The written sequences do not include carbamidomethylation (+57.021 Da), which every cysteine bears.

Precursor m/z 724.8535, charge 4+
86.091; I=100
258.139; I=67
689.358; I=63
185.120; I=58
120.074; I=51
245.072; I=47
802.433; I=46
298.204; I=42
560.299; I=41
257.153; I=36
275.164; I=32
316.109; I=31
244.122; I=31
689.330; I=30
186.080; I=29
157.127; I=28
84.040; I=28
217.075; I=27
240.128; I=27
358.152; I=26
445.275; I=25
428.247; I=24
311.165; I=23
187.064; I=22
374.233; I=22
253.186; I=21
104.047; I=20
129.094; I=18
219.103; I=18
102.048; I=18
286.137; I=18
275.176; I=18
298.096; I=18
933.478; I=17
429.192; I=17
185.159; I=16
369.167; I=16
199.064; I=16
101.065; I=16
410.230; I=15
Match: LALVSGVFAESGQNASSTDEMLEDAVQK
Confidence in the match: high, 90%
Other contenders: none
Modifications: none; Molecular formula: C122H198N32O47S; Calculated monoisotopic mass: 2895.3808 Da; Precursor mass error: +1.4 ppm; Explained intensity: 21%; Bonds covered: 7 of 27; Observed mass: 2895.385 Da
Peak identities: 275.176 y2; 374.233 y3; 445.275 y4; 560.299 y5; 689.358 y6; 802.433 y7; 933.478 y8; 428.247 y4-NH3

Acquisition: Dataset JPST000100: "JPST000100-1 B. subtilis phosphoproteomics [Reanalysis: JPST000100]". Species: Bacillus subtilis. Experimental condition: extract: phosphopeptide enrichment. Protein cleavage by trypsin. Instrument | TripleTOF 5600.